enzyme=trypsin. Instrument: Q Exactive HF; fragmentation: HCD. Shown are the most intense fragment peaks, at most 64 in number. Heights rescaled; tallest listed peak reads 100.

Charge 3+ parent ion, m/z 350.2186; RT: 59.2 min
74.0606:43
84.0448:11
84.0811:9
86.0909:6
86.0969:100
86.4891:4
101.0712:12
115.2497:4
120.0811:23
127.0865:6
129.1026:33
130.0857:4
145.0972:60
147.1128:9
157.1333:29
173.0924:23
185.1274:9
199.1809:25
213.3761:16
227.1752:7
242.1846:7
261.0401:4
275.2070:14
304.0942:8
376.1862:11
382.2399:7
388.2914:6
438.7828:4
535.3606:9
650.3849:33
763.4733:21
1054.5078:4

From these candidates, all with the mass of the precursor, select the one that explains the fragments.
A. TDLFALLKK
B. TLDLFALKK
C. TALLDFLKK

Selected: C, TALLDFLKK. The b and y ion matches total 4 for A, 4 for B and 10 for C.

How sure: secure
Annotated peaks:
74.0606,y1^2+
84.0811,immonium K-NH3
86.0969,immonium L/I
120.0811,immonium F
129.1026,y1-H2O
130.0857,y1-NH3
145.0972,a2
147.1128,y1
157.1333,internal AL-CO
173.0924,b2
185.1274,internal AL
199.1809,internal LL-CO
227.1752,internal LL
242.1846,internal LK
275.2070,y2
376.1862,internal LDF
382.2399,y6^2+
388.2914,y3
438.7828,y7^2+
535.3606,y4
650.3849,y5
763.4733,y6